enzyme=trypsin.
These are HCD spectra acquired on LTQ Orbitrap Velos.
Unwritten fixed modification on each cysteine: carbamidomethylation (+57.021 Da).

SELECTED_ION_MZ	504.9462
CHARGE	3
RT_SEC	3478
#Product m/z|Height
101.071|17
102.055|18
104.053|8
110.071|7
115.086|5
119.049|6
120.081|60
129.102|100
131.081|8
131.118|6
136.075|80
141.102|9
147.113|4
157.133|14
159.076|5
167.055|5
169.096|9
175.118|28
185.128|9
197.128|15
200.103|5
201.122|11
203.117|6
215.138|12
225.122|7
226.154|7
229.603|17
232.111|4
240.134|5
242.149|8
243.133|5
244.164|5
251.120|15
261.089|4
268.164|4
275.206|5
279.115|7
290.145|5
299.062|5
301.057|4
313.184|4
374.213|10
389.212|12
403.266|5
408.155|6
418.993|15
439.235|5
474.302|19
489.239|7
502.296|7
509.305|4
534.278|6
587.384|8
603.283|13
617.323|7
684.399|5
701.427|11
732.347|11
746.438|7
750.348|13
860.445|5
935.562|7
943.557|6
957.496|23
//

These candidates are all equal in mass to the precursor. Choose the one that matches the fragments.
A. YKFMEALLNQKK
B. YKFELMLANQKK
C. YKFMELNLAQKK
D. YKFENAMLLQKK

Chosen: C (YKFMELNLAQKK).

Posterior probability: 99%
Peak annotations:
101.071,immonium Q
102.055,immonium E
104.053,immonium M
120.081,immonium F
129.102,y1-H2O
136.075,immonium Y
147.113,y1
275.206,y2
313.184,LAQ internal
403.266,y3
408.155,FME internal
439.235,b3
474.302,y4
587.384,y5
684.399,y6-NH3
701.427,y6
943.557,y8